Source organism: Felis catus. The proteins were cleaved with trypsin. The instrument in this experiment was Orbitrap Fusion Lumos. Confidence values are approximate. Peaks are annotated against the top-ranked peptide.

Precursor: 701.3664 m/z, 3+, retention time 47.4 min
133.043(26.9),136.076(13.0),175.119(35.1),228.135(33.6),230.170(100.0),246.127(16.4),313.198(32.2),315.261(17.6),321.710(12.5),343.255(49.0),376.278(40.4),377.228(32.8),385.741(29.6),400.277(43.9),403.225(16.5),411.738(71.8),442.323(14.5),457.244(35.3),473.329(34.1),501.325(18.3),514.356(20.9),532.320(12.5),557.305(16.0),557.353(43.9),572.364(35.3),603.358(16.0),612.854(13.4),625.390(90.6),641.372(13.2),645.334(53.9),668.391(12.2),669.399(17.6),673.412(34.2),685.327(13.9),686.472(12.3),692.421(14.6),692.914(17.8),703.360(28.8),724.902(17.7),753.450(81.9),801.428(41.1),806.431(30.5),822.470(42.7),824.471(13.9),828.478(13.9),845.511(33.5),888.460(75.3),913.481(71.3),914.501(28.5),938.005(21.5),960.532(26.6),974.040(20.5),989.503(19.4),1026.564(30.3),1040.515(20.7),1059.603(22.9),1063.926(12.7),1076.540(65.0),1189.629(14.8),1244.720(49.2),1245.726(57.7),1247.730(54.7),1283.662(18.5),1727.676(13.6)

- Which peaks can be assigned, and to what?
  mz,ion
175.119,y1 +R
645.334,y6
801.428,y8 +VG
888.460,y9 +S
989.503,y10 +T
1076.540,y11 +S
1189.629,y12 +I
343.255,b1 +[TMT6plex]-I
400.277,b2 +G
625.390,b4 +PQ
753.450,b5 +Q
913.481,b6 +C[Carbamidomethyl]
1026.564,b7 +I
685.327,y7-NH3
1283.662,b10-H2O
315.261,a1
133.043,C(cam) immonium
230.170,whole tag

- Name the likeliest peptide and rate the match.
  [TMT6plex]-IGPQQC[Carbamidomethyl]ISTSVGPSASQR - almost certain

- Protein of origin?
  RAB2B, member RAS oncogene family (RAB2B, A0ABI7XNP4), residues 180 to 197.

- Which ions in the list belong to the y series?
  y1, y6, y8, y9, y10, y11 and y12.

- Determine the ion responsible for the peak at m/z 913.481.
  The ion observed at m/z 913.481 is b6. It represents the first 6 residues (IGPQQC), charge 1+.